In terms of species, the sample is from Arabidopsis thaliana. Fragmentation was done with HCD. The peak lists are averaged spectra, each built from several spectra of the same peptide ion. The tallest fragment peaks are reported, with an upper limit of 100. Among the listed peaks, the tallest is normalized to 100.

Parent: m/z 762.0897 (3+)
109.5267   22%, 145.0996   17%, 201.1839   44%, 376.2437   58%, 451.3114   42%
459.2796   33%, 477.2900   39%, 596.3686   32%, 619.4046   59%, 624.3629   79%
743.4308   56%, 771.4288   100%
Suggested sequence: [iTRAQ8plex]-ATFFVPPGTGGGGGGTPAK[iTRAQ8plex]
Confidence: 90%
Other possibilities: none
Modified residues: an iTRAQ 8-plex tag on the N-terminus and an iTRAQ 8-plex tag on K19 | Chemical formula: C90[13C]14H162N26[15N]2O29 | Calculated mass: 2283.2473 Da | Explained intensity: 86% | Bonds covered: 6 of 18 | Residues whose order the peaks leave open: V5-T16, P17-A18
Fragment matches:
b(4) 771.4288
b(3) 624.3629
y(3) 619.4046
b(1) 376.2437
a(4) 743.4308
y(1) 451.3114
b(2) 477.2900
b(2)-H2O 459.2796
a(3) 596.3686